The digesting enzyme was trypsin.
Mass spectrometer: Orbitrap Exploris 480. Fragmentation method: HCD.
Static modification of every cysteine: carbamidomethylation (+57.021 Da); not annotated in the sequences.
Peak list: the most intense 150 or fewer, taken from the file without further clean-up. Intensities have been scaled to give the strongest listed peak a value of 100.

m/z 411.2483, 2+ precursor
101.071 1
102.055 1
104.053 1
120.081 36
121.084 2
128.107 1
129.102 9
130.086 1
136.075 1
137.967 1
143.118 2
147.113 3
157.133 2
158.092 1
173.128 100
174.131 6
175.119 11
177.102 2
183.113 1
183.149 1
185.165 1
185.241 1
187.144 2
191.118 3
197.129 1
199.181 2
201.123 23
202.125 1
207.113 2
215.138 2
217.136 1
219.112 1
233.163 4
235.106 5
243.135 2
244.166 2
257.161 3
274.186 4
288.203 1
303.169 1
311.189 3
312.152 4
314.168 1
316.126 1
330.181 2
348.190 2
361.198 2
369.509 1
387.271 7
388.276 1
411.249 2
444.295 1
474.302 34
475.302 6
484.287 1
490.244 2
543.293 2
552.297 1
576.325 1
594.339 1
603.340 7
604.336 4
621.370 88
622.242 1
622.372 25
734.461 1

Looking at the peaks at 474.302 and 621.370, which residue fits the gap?
The gap equals 147.068 and corresponds to phenylalanine (F), which has a residue mass of 147.068.

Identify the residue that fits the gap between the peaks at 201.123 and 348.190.
Difference 147.067, in line with phenylalanine (F) (residue mass 147.068).

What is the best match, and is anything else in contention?
SLFSIVR
Confidence: 99%
Runners-up: none found

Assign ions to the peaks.
m/z 175.119: y1
m/z 274.186: y2
m/z 387.271: y3
m/z 474.302: y4
m/z 621.370: y5
m/z 311.189: y5^2
m/z 734.461: y6
m/z 201.123: b2
m/z 348.190: b3
m/z 158.092: y1-NH3
m/z 257.161: y2-NH3
m/z 183.113: b2-H2O
m/z 330.181: b3-H2O
m/z 173.128: a2
m/z 411.249: p^2
m/z 207.113: int(FS-CO)
m/z 235.106: int(FS)
m/z 120.081: Imm-F
m/z 121.084: Imm-F M+1
m/z 174.131: a2 M+1
m/z 202.125: b2 M+1
m/z 388.276: y3 M+1
m/z 475.302: y4 M+1
m/z 622.372: y5 M+1